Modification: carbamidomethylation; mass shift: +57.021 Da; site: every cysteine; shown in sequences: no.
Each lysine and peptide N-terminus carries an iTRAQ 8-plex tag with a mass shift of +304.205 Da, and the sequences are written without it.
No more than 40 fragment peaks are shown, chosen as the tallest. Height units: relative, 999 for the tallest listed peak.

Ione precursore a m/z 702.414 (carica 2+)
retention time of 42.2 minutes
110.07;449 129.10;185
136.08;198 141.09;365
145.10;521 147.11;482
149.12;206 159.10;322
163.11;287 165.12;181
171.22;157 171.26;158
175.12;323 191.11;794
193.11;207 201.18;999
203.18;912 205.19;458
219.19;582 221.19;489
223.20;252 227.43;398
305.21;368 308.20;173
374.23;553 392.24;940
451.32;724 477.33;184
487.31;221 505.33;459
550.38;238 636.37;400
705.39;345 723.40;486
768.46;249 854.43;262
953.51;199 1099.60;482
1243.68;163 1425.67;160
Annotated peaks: 451.32 [y1], 550.38 [y2], 768.46 [y4], 392.24 [b1], 505.33 [b2], 636.37 [b3], 723.40 [b4], 854.43 [b5], 953.51 [b6], 487.31 [b2-H2O], 705.39 [b4-H2O], 477.33 [a2]
Assignment: SIMSMVK
How sure: very high
PTMs: only the fixed ones
Bonds covered: 6 of 6
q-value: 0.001
Precursor neutral mass: 1402.813 Da

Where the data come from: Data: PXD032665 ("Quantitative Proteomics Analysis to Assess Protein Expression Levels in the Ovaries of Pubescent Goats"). In terms of species, the sample is from Capra hircus. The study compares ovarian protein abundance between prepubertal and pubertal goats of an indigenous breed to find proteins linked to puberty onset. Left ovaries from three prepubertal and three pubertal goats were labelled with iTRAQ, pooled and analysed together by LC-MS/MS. Sample details: strain: Anhui white goat; material: ovary; itraq mix: prepubertal and pubertal ovaries. Proteolytic enzyme: trypsin. Acquisition was done on Q Exactive HF.